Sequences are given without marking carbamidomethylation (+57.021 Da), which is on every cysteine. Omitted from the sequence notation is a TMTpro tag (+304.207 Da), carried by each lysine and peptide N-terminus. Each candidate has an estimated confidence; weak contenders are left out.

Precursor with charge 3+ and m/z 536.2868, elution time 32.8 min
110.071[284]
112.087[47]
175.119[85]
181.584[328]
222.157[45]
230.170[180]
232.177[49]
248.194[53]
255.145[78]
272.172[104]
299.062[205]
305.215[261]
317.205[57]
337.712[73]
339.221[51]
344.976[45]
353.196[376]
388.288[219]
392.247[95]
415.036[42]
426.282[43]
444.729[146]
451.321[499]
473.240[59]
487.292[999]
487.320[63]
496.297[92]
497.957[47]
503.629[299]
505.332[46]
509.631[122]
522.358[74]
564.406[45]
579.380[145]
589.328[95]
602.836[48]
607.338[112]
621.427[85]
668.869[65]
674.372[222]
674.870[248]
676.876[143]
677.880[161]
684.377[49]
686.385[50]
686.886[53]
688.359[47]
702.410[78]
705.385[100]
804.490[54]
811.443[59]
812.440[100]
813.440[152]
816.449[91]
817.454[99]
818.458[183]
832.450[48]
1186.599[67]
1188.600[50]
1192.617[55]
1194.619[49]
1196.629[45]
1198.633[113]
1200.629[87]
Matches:
1. REDNS(ph)GLK - 0.95
Elemental formula: C52[13C]14H114N15[15N]4O24P | Calculated monoisotopic mass: 1605.8373 Da | Error: +0.8 ppm | Bonds covered: 4 of 7 | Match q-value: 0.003 | Source protein: DNA/RNA-binding protein ALBA2 (ALBA2, Q8IDN4) | Protein's organism: Plasmodium falciparum
Labelled peaks: y1 = 451.321; b3++ = 353.196; p-H3PO4+++ = 503.629; intact tag = 305.215; b5-H3PO4++ = 444.729; b3 = 705.385; y3 = 621.427; b6-H3PO4++ = 473.240; y5-H3PO4 = 804.490; b3-NH3 = 688.359; immonium R-NH3 = 112.087; y2 = 564.406

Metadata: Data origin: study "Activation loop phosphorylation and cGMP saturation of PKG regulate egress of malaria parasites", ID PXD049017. The sample originates from Plasmodium falciparum 3D7. Recorded for this sample: strain: 3D7; material: schizonts; treatment: compound 2 for 2 h then washout for 15 min; extract: phosphopeptides (SMOAC TiO2 and Fe-NTA), high pH reversed-phase fraction; tmt mix: PKG-GFP control, pkg T695A and pkg T695E lines (rapamycin treated), 3 biological x 2 technical replicates; fraction: 4. Peptides were generated by digestion with trypsin. Acquisition: HCD on Orbitrap Eclipse.